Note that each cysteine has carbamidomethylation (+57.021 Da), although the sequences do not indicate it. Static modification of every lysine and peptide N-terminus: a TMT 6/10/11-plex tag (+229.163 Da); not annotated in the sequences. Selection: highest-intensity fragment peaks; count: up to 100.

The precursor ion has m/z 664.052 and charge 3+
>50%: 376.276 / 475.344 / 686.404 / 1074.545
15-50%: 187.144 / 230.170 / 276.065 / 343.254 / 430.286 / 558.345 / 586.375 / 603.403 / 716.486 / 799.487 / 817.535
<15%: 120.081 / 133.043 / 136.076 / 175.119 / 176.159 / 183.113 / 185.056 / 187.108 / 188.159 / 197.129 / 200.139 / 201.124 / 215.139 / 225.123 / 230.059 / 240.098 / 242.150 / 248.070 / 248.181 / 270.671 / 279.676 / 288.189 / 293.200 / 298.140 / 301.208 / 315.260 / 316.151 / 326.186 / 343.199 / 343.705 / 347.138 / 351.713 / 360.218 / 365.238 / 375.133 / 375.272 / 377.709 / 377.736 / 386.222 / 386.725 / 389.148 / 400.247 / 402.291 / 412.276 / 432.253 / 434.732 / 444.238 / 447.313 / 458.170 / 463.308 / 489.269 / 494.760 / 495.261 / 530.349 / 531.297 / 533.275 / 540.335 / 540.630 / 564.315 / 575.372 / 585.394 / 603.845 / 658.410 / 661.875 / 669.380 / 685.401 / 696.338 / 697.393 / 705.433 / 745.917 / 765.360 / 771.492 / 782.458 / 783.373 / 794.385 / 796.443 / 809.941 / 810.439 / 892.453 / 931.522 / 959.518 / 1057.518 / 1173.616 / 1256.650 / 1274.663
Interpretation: LSQQLCDVTLQVK
Match confidence: 99%
Modifications: only the fixed ones
Theoretical neutral mass: 1989.1334 Da
Matched intensity: 73%
Cleavages seen: 12 of 12
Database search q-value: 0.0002
Protein's organism: Homo sapiens
Measured neutral mass: 1989.134 Da
Fragment ions: {"y1": 376.276, "y2": 475.344, "y3": 603.403, "y4": 716.486, "y5": 817.535, "b1": 343.254, "b2": 430.286, "b3": 558.345, "b4": 686.404, "b5": 799.487, "b6": 959.518, "b7": 1074.545, "b8": 1173.616, "b9": 1274.663, "y3-H2O": 585.394, "y3-NH3": 586.375, "b2-H2O": 412.276, "b3-H2O": 540.335, "b4-NH3": 669.380, "b5-NH3": 782.458, "b7-NH3": 1057.518, "b9-H2O": 1256.650, "a1": 315.260, "a2": 402.291, "a3": 530.349, "a4": 658.410, "a5": 771.492, "a6": 931.522, "int(VT-H2O)": 183.113, "int(TL-CO)": 187.144, "int(TL-H2O)": 197.129, "int(VT)": 201.124, "int(TL)": 215.139, "int(QL)": 242.150, "int(CD-CO)": 248.070, "int(CD)": 276.065, "int(DVT-H2O)": 298.140, "int(DVT)": 316.151, "int(TLQ)": 343.199, "int(CDV)": 375.133, "int(LCD)": 389.148, "Imm-C(cam)": 133.043, "cleaved tag": 230.170}

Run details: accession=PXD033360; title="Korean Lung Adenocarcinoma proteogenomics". The sample originates from Homo sapiens. Sample details: material: lung tissue; clinical group: never-smoker lung adenocarcinoma without EGFR or ALK alteration; extract: tryptic peptides, high-pH reversed-phase fraction, global proteome; fraction: 10. Protein cleavage by trypsin. The instrument in this experiment was Q Exactive; ions were fragmented by HCD.